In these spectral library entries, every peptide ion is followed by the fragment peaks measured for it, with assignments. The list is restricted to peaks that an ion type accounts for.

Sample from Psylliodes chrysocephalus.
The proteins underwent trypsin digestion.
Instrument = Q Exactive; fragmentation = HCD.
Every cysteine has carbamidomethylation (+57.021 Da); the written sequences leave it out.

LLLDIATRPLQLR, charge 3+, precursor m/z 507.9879
  158.093:1 (y(1)-NH3+)
  175.119:11 (y(1)+)
  183.149:3 (internal PL-CO)
  199.180:48 (a(2)+)
  201.123:16 (internal LD-CO)
  211.144:1 (internal PL)
  227.175:21 (b(2)+)
  229.119:8 (internal LD)
  271.176:2 (y(2)-NH3+)
  288.203:2 (y(2)+)
  342.201:3 (internal LLD)
  442.279:3 (y(7)++)
  477.796:11 (y(8)++)
  525.824:1 (y(9)-NH3++)
  534.338:37 (y(9)++)
  583.332:2 (y(10)-NH3++)
  591.851:33 (y(10)++)
  626.398:6 (y(5)+)
  639.388:2 (y(11)-H2O++)
  648.393:100 (y(11)++)
  704.935:27 (y(12)++)
  866.517:3 (y(7)-NH3+)
  937.555:3 (y(8)-NH3+)
Confidence in the match: 99%

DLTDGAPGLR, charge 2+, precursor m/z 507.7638
  74.061:4 (Imm-T)
  86.097:22 (Imm-L/I)
  88.040:4 (a(1)+)
  143.118:11 (internal GL-CO)
  171.113:6 (internal GL)
  175.119:8 (y(1)+)
  189.087:4 (internal TD-CO)
  197.129:2 (internal LT-H2O)
  199.072:2 (internal TD-H2O)
  201.123:100 (a(2)+)
  215.139:3 (internal LT)
  217.082:9 (internal TD)
  229.118:32 (b(2)+)
  244.093:2 (internal DGA)
  274.102:6 (internal TDG)
  312.154:3 (b(3)-H2O+)
  330.166:5 (b(3)+)
  345.140:3 (internal TDGA)
  345.221:2 (y(3)+)
  384.704:3 (y(8)-H2O++)
  425.251:6 (y(4)-NH3+)
  441.245:2 (y(9)-H2O++)
  442.277:39 (y(4)+)
  498.763:5 (p-H2O++)
  513.315:5 (y(5)+)
  570.336:39 (y(6)+)
  685.362:27 (y(7)+)
  768.405:3 (y(8)-H2O+)
  786.410:31 (y(8)+)
Confidence in the match: 99%